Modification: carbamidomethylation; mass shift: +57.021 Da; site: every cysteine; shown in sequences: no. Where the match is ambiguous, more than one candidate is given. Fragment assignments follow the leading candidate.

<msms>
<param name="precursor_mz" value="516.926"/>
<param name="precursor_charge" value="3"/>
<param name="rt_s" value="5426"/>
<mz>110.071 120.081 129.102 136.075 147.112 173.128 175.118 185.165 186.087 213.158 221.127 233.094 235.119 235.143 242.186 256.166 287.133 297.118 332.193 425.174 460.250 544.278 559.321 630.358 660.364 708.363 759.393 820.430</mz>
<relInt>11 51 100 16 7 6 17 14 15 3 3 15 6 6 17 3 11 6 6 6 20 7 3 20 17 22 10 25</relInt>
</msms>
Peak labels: 147.112 (y1 +K), 332.193 (y3 +GQ), 460.250 (y4 +Q), 559.321 (y5 +V), 630.358 (y6 +A), 759.393 (y7 +E), 129.102 (y1-H2O), 297.118 (b3-H2O), 425.174 (b4-H2O), 287.133 (a3), 120.081 (immonium F)
Peptide matches: {"EGQQVTFEAVQGQK": "90%"}
Modifications: none
Formula: C66H105N19O24
Calculated monoisotopic mass: 1547.7580 Da
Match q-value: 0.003
Source protein: Cold-shock protein (BGP82_21520, A0A179QZD1)
Residues: 46-59
Taxon: Pseudomonas putida
Measured neutral mass: 1547.756 Da
Residues whose order the peaks leave open: E1-F7, G12-Q13

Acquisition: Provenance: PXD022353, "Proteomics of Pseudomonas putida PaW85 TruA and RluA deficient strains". The analysed material came from Pseudomonas putida KT2440. Sample details: strain: PaW85 (KT2440 isogenic); material: whole cells; genotype: rluA deletion; medium: M9 glucose + casamino acids; time: mid-log phase. The digest was prepared with trypsin. Instrument: LTQ Orbitrap XL.